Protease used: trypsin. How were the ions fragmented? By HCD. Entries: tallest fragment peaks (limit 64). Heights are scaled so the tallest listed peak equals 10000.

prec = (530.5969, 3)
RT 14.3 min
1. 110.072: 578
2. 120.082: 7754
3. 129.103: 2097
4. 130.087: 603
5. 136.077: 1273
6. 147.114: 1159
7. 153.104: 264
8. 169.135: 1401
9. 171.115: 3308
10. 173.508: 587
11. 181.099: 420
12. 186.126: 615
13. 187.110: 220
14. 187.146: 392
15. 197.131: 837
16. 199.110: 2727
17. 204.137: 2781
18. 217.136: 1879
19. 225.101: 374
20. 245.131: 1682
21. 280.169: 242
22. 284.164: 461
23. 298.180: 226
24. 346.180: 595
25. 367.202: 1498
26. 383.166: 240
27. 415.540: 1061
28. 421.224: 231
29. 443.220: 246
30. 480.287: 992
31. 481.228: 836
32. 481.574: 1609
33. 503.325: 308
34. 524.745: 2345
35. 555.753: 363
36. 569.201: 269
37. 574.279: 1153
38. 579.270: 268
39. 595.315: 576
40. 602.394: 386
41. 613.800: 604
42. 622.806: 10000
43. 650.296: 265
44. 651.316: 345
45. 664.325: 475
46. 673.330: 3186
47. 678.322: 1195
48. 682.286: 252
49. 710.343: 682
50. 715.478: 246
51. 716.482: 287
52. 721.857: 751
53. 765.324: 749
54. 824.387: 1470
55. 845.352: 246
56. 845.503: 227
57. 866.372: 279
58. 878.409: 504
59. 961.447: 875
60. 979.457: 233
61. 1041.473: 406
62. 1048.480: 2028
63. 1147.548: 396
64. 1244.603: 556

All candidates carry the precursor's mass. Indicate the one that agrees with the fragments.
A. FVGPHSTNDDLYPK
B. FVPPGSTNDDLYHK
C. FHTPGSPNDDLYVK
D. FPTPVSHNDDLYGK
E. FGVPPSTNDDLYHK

Choose D, FPTPVSHNDDLYGK.

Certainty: near certain, 99%
Ions assigned:
110.072 Imm-H
120.082 Imm-F
129.103 y1-H2O
130.087 y1-NH3
136.077 Imm-Y
147.114 y1
169.135 PV-CO internal
171.115 PT-CO internal
181.099 PT-H2O internal
186.126 y2-H2O
187.110 y2-NH3
197.131 PV internal
199.110 PT internal
204.137 y2
217.136 a2
225.101 SH internal
245.131 b2
280.169 TPV-H2O internal
284.164 PVS internal
298.180 TPV internal
346.180 b3
367.202 y3
415.540 y11+++
421.224 PVSH internal
480.287 y4
481.228 y8++
481.574 y13+++
524.745 y9++
555.753 b10++
574.279 y10++
595.315 y5
613.800 y11-H2O++
622.806 y11++
650.296 PVSHND internal
664.325 y12-H2O++
673.330 y12++
710.343 y6
721.857 y13++
824.387 y7
961.447 y8
1048.480 y9
1147.548 y10
1244.603 y11